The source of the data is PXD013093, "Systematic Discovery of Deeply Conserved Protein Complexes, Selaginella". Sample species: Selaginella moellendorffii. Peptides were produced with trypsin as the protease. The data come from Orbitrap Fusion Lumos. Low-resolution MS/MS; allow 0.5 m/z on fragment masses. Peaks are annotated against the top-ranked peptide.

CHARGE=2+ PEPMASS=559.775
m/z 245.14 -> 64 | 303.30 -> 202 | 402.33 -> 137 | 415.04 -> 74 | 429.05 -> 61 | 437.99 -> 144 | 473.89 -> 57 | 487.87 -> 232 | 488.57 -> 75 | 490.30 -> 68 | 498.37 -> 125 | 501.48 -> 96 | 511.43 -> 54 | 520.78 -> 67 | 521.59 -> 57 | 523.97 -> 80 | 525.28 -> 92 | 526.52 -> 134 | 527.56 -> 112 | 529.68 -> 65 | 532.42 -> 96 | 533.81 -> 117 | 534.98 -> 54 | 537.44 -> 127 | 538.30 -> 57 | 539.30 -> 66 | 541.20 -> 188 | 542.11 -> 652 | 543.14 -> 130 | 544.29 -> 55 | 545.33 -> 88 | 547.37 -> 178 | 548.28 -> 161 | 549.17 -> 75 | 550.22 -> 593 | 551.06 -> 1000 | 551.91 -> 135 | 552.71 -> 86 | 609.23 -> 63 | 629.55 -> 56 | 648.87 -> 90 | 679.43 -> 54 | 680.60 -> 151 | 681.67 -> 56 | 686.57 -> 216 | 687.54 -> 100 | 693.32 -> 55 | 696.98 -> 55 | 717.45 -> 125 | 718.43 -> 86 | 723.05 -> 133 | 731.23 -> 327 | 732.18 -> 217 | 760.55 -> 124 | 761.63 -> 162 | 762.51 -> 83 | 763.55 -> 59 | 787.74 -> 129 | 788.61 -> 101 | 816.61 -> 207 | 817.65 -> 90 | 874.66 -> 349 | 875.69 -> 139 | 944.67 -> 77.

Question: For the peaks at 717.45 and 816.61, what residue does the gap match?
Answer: Gap 99.16: valine (V), residue mass 99.07.

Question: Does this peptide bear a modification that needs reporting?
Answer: No, none.

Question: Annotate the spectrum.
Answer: 303.30 y3 | 402.33 y4 | 501.48 y5 | 629.55 y6 | 686.57 y7 | 787.74 y8 | 874.66 y9 | 437.99 y9 2+ | 245.14 b2 | 490.30 b5 | 717.45 b7 | 816.61 b8 | 944.67 b10 | 551.06 p-H2O 2+ | 687.54 y7 isotope | 817.65 b8 isotope | 875.69 y9 isotope

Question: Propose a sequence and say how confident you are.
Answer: DESTGQVVGAR [0.99]

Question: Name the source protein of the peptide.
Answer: Glycerol-3-phosphate dehydrogenase (SELMODRAFT_183439, D8SWW4), residues 262 to 272; it is shared, with other genes numbering 2.